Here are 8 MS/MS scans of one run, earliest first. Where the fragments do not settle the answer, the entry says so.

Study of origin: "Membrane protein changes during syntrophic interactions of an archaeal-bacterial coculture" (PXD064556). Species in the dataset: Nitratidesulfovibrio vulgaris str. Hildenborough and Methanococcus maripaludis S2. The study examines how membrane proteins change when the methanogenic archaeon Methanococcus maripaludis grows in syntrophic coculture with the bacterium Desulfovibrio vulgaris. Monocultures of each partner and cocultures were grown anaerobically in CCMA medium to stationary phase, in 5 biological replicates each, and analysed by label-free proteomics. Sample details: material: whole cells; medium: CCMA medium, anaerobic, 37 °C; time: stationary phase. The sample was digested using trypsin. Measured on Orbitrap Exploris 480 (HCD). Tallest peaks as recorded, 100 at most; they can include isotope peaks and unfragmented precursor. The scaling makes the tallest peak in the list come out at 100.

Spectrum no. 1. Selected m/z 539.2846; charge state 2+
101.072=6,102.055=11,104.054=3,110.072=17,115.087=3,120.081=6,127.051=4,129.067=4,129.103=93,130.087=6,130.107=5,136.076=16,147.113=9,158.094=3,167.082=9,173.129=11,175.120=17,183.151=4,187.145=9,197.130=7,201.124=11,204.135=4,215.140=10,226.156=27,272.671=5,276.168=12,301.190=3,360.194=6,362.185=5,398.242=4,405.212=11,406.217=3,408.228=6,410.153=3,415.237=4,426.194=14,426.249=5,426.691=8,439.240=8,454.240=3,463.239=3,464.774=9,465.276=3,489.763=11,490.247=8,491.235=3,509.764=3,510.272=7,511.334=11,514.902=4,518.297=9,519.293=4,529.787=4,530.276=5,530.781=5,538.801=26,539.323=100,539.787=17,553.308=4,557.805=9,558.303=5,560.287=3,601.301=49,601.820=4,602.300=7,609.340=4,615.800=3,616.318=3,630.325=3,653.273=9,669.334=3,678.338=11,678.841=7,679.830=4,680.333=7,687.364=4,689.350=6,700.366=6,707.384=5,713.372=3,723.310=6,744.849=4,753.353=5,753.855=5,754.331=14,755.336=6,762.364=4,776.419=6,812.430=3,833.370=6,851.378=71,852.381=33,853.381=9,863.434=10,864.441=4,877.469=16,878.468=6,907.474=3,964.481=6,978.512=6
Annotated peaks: 147.113 is y1+, 204.135 is y2+, 601.301 is y6+, 700.366 is y7+, 863.434 is y8+, 964.481 is y9+, 215.140 is b2+, 129.103 is y1-H2O+, 130.087 is y1-NH3+, 197.130 is b2-H2O+, 360.194 is b3-H2O+, 187.145 is a2+, 530.276 is p-H2O++, 102.055 is imm. E, 136.076 is imm. Y, 130.107 is y1-H2O+ M+1, 530.781 is p-H2O++ M+1, 602.300 is y6+ M+1, 864.441 is y8+ M+1
Possible peptides:
  ITYVPENGGK, 0.99

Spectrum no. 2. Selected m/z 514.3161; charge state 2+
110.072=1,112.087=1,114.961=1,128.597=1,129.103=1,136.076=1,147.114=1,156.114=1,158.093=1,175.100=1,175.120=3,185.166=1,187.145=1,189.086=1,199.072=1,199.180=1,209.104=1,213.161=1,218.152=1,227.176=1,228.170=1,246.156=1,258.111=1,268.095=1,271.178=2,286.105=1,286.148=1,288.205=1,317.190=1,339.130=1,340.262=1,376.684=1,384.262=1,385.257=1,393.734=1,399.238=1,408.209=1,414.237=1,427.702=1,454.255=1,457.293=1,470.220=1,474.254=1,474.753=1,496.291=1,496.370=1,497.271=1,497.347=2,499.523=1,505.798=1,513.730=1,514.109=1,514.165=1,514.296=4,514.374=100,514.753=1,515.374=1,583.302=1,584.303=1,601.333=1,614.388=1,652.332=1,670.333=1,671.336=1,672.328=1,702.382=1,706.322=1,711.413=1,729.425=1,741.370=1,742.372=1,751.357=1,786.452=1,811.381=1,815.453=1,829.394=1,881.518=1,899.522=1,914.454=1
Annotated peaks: 147.114 is y1+, 218.152 is y2+, 614.388 is y6+, 729.425 is y7+, 899.522 is y9+, 414.237 is b4+, 711.413 is b7+, 881.518 is b9+, 129.103 is y1-H2O+, 505.798 is p-NH3++
Possible peptides:
  KGLDPSIVAK, 0.90

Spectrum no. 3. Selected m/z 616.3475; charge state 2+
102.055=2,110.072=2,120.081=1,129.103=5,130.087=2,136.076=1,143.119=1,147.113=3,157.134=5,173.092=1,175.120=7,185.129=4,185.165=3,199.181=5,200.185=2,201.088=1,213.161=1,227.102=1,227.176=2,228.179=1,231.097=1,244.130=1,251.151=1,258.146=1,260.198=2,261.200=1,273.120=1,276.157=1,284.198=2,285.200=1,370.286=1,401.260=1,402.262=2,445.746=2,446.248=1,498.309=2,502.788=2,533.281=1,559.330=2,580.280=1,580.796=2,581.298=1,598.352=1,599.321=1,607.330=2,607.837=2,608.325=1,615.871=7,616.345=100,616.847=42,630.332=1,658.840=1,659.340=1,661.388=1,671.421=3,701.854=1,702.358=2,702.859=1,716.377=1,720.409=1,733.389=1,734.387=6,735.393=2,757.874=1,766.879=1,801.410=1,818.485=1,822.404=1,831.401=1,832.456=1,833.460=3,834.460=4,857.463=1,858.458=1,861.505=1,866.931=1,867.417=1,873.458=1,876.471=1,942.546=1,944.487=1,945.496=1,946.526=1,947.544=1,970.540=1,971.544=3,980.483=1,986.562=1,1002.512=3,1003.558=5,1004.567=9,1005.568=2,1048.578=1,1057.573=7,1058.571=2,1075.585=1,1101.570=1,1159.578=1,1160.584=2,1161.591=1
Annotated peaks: 175.120 is y1+, 734.387 is y6+, 445.746 is y7++, 213.161 is b2+, 498.309 is b4+, 942.546 is b8+, 1057.573 is b9+, 273.120 is y2-NH3+, 716.377 is y6-H2O+, 873.458 is y7-NH3+, 1002.512 is y8-NH3+, 1101.570 is y9-NH3+, 185.165 is a2+, 616.345 is p++, 102.055 is imm. E, 120.081 is imm. F, 446.248 is y7++ M+1, 616.847 is p++ M+1, 735.393 is y6+ M+1, 1058.571 is b9+ M+1
Possible peptides:
  LVERPFSLDR, 0.99

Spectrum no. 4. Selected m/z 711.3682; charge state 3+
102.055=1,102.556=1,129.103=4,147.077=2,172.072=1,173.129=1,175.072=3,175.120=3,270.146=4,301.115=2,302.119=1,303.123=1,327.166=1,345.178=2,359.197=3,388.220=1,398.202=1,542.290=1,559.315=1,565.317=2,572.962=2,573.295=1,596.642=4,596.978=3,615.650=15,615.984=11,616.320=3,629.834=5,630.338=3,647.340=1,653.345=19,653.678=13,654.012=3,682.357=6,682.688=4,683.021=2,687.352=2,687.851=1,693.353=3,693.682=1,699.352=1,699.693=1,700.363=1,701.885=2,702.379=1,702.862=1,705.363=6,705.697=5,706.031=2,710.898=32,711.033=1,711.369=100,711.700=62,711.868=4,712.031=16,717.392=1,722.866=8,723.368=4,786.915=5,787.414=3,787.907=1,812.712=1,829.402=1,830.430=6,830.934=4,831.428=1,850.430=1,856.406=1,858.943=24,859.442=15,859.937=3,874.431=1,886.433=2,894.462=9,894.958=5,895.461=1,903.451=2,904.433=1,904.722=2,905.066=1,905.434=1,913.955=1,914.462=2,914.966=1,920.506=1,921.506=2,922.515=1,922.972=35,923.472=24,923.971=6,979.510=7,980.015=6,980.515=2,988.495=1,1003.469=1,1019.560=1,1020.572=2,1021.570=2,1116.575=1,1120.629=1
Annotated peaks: 175.120 is y1+, 559.315 is y4+, 717.392 is y6+, 359.197 is y6++, 903.451 is y8+, 565.317 is y10++, 629.834 is y11++, 687.352 is y12++, 722.866 is y13++, 786.915 is y14++, 830.430 is y15++, 858.943 is y16++, 894.462 is y17++, 922.972 is y18++, 615.650 is y18+++, 979.510 is y19++, 653.345 is y19+++, 682.357 is y20+++, 175.072 is b2+, 345.178 is b4+, 874.431 is b10+, 1003.469 is b11+, 542.290 is y4-NH3+, 700.363 is y6-NH3+, 829.402 is y7-NH3+, 886.433 is y8-NH3+, 850.430 is y16-NH3++, 914.462 is y18-NH3++, 270.146 is b3-H2O+, 327.166 is b4-H2O+, 398.202 is b5-H2O+, 699.352 is b15-H2O++, 147.077 is a2+, 705.363 is p-H2O+++, 711.369 is p+++, 102.055 is imm. E, 615.984 is y18+++ M+1, 616.320 is y18+++ M+2, 630.338 is y11++ M+1, 653.678 is y19+++ M+1, 654.012 is y19+++ M+2, 682.688 is y20+++ M+1, 683.021 is y20+++ M+2, 687.851 is y12++ M+1, 705.697 is p-H2O+++ M+1, 706.031 is p-H2O+++ M+2, 711.700 is p+++ M+1, 712.031 is p+++ M+2, 723.368 is y13++ M+1, 787.414 is y14++ M+1, 830.934 is y15++ M+1, 831.428 is y15++ M+2, 859.442 is y16++ M+1, 859.937 is y16++ M+2, 894.958 is y17++ M+1, 895.461 is y17++ M+2, 914.966 is y18-NH3++ M+1, 923.472 is y18++ M+1, 923.971 is y18++ M+2, 980.015 is y19++ M+1, 980.515 is y19++ M+2
Possible peptides:
  SSLGAGSKADELIGESAPMRR, 0.99

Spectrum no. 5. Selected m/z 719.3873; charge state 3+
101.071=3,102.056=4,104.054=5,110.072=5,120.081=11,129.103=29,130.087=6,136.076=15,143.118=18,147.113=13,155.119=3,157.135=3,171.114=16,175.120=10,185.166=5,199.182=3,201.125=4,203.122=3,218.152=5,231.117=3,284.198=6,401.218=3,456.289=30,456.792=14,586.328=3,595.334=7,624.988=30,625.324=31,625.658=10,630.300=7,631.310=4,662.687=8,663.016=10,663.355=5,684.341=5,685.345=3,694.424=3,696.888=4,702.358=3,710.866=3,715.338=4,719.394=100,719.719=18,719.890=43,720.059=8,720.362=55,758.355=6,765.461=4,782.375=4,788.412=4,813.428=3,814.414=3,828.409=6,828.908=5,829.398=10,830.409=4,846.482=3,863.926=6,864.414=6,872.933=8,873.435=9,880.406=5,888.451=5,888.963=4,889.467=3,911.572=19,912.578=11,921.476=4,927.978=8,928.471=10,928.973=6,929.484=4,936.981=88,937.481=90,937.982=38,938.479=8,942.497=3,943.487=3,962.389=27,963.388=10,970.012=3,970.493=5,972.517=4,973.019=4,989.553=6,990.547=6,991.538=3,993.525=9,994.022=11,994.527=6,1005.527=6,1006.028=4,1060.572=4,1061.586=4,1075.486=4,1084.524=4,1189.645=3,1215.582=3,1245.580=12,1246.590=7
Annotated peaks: 147.113 is y1+, 218.152 is y2+, 911.572 is y8+, 456.289 is y8++, 595.334 is y10++, 788.412 is y13++, 888.451 is y15++, 936.981 is y16++, 624.988 is y16+++, 993.525 is y17++, 662.687 is y17+++, 171.114 is b2+, 284.198 is b3+, 1245.580 is b11+, 970.012 is b17++, 1005.527 is b18++, 129.103 is y1-H2O+, 130.087 is y1-NH3+, 201.125 is y2-NH3+, 586.328 is y10-H2O++, 927.978 is y16-H2O++, 928.471 is y16-NH3++, 143.118 is a2+, 694.424 is internal PVRDLL, 102.056 is imm. E, 136.076 is imm. Y, 456.792 is y8++ M+1, 625.324 is y16+++ M+1, 625.658 is y16+++ M+2, 663.016 is y17+++ M+1, 663.355 is y17+++ M+2, 912.578 is y8+ M+1, 928.973 is y16-NH3++ M+1, 937.481 is y16++ M+1, 937.982 is y16++ M+2, 938.479 is y16++ M+3, 994.022 is y17++ M+1, 994.527 is y17++ M+2, 1006.028 is b18++ M+1, 1246.590 is b11+ M+1
Possible peptides:
  GIIPAEDRDYDPVRDLLAK, 0.99

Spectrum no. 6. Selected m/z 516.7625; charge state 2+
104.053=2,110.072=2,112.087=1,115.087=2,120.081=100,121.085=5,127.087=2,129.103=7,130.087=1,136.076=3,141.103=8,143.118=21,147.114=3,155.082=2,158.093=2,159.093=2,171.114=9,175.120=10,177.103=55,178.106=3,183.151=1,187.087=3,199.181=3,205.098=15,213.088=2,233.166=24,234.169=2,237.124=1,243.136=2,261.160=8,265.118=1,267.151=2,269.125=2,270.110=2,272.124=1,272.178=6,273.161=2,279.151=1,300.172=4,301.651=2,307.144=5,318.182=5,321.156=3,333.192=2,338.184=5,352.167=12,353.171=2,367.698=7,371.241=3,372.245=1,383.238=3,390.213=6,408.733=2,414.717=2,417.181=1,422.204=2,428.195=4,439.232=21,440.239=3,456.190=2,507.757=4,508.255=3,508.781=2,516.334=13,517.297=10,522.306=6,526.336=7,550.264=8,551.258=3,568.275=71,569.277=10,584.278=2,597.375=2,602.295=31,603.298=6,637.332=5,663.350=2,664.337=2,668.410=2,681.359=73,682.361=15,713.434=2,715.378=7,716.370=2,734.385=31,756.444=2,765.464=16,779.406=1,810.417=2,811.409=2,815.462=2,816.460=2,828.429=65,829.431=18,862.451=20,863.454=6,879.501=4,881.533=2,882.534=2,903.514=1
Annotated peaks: 175.120 is y1+, 338.184 is y2+, 439.232 is y3+, 568.275 is y4+, 681.359 is y5+, 828.429 is y6+, 414.717 is y6++, 205.098 is b2+, 352.167 is b3+, 158.093 is y1-NH3+, 321.156 is y2-NH3+, 422.204 is y3-NH3+, 550.264 is y4-H2O+, 663.350 is y5-H2O+, 664.337 is y5-NH3+, 810.417 is y6-H2O+, 811.409 is y6-NH3+, 187.087 is b2-H2O+, 177.103 is a2+, 507.757 is p-H2O++, 233.166 is internal FL-CO, 237.124 is internal TY-CO, 243.136 is internal LE, 261.160 is internal FL, 265.118 is internal TY, 112.087 is imm. R-NH3, 120.081 is imm. F, 136.076 is imm. Y, 121.085 is imm. F M+1, 178.106 is a2+ M+1, 234.169 is internal FL-CO M+1, 353.171 is b3+ M+1, 440.239 is y3+ M+1, 508.255 is p-H2O++ M+1, 569.277 is y4+ M+1, 682.361 is y5+ M+1, 829.431 is y6+ M+1
Possible peptides:
  GFFLETYR, 0.99

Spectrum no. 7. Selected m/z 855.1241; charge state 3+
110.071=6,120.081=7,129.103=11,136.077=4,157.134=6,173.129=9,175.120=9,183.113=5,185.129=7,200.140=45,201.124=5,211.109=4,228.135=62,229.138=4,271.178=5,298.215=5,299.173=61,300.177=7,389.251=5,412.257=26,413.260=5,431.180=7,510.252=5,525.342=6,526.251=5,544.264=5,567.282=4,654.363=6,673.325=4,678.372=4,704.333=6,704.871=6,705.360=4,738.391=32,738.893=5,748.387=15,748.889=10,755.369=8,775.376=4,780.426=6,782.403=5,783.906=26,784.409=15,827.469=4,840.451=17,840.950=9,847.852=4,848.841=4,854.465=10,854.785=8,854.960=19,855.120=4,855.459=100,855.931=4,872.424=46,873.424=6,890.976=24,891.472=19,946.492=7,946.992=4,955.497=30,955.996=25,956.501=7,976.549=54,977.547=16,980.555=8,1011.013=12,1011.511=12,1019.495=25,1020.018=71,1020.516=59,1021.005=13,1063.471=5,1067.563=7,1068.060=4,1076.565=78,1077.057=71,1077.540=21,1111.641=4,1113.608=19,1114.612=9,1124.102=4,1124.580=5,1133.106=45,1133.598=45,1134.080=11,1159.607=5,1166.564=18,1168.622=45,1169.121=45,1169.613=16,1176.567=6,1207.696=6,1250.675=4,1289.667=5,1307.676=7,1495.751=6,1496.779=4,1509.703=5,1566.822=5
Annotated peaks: 175.120 is y1+, 389.251 is y3+, 780.426 is y6+, 976.549 is y8+, 1113.608 is y9+, 1250.675 is y10+, 704.871 is y12++, 748.387 is y13++, 1566.822 is y14+, 783.906 is y14++, 840.451 is y15++, 890.976 is y16++, 955.497 is y17++, 1020.018 is y18++, 1076.565 is y19++, 1133.106 is y20++, 1168.622 is y21++, 228.135 is b2+, 299.173 is b3+, 412.257 is b4+, 525.342 is b5+, 1289.667 is y11-H2O+, 946.492 is y17-H2O++, 1011.013 is y18-H2O++, 1067.563 is y19-H2O++, 1124.102 is y20-H2O++, 1124.580 is y20-NH3++, 1159.607 is y21-H2O++, 211.109 is b2-NH3+, 200.140 is a2+, 271.178 is a3+, 855.120 is p+++, 157.134 is internal LA-CO, 185.129 is internal LA, 298.215 is internal LAL, 110.071 is imm. H, 136.077 is imm. Y, 229.138 is b2+ M+1, 300.177 is b3+ M+1, 413.260 is b4+ M+1, 748.889 is y13++ M+1, 784.409 is y14++ M+1, 840.950 is y15++ M+1, 891.472 is y16++ M+1, 946.992 is y17-H2O++ M+1, 955.996 is y17++ M+1, 956.501 is y17++ M+2, 977.547 is y8+ M+1, 1011.511 is y18-H2O++ M+1, 1020.516 is y18++ M+1, 1068.060 is y19-H2O++ M+1, 1077.057 is y19++ M+1, 1114.612 is y9+ M+1, 1133.598 is y20++ M+1, 1169.121 is y21++ M+1, 1169.613 is y21++ M+2
Possible peptides:
  NLALLEETLASTGHHPVYVELTR, 0.99
Apparently also in the isolation window: TVDDLFFPAHMNFR (2+, m/z 855.41): 201.124 is b2+, 431.180 is b4+, 544.264 is b5+, 704.333 is y5+, 872.424 is y7+, 1019.495 is y8+, 1166.564 is y9+, 1509.703 is y12+

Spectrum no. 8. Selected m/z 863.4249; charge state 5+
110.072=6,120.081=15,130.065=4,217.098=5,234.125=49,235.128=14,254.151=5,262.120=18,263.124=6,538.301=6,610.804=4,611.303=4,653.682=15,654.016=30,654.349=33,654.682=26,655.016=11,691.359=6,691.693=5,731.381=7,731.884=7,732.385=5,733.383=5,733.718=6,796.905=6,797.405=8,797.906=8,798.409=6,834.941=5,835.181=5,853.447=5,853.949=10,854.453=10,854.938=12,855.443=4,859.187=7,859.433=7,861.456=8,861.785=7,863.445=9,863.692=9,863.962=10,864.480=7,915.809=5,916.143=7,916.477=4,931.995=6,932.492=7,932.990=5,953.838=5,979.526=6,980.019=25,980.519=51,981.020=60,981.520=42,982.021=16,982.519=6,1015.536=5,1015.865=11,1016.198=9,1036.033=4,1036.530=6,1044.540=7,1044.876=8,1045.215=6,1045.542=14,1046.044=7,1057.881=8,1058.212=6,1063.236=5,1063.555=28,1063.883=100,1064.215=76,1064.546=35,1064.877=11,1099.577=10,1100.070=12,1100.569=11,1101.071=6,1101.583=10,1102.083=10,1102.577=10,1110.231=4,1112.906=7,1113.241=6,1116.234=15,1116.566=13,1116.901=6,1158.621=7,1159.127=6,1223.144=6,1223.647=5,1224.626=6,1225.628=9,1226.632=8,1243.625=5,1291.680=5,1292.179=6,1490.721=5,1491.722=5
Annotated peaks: 254.151 is y4++, 1099.577 is y19++, 915.809 is y24+++, 931.995 is y16-H2O++, 120.081 is imm. F, 916.143 is y24+++ M+1, 916.477 is y24+++ M+2, 932.492 is y16-H2O++ M+1, 932.990 is y16-H2O++ M+2, 1100.070 is y19++ M+1, 1100.569 is y19++ M+2, 1101.071 is y19++ M+3
Possible peptides:
  NSDPEPDKWDIVGDFIASEPYGLGLVENDSKFRDFVNK, 0.60